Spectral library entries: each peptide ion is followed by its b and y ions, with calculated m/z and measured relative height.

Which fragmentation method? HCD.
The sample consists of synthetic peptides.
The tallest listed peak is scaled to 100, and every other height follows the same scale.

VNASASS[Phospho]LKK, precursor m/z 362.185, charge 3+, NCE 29
[
147.113: 60 y1+
194.650: 8 y3++
214.119: 100 b2+
275.208: 60 y2+
285.156: 25 b3+
388.292: 52 y3+
400.699: 14 y7++
555.290: 8 y4+
642.322: 18 y5+
713.359: 62 y6+
800.391: 64 y7+
871.428: 10 y8+
]

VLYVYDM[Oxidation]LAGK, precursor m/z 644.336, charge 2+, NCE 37
[
147.113: 7 y1+
204.134: 25 y2+
213.160: 100 b2+
275.171: 35 y3+
376.223: 24 b3+
388.255: 23 y4+
407.194: 1 y7++
535.291: 18 y5+
650.318: 20 y6+
813.381: 49 y7+
912.450: 20 y8+
1075.513: 14 y9+
1188.597: 1 y10+
]

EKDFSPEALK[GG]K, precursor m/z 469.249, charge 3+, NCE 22
[
147.113: 4 y1+
251.671: 6 y3++
258.145: 2 b2+
287.190: 13 y4++
304.140: 2 b5++
352.666: 6 b6++
373.172: 2 b3+
389.251: 24 y2+
400.237: 100 y6++
417.187: 12 b7++
443.753: 8 y7++
452.706: 6 b8++
502.335: 39 y3+
520.240: 3 b4+
573.372: 79 y4+
574.801: 4 y9++
607.272: 24 b5+
630.317: 3 b10++
638.848: 1 y10++
702.414: 24 y5+
799.467: 16 y6+
833.368: 12 b7+
904.405: 8 b8+
]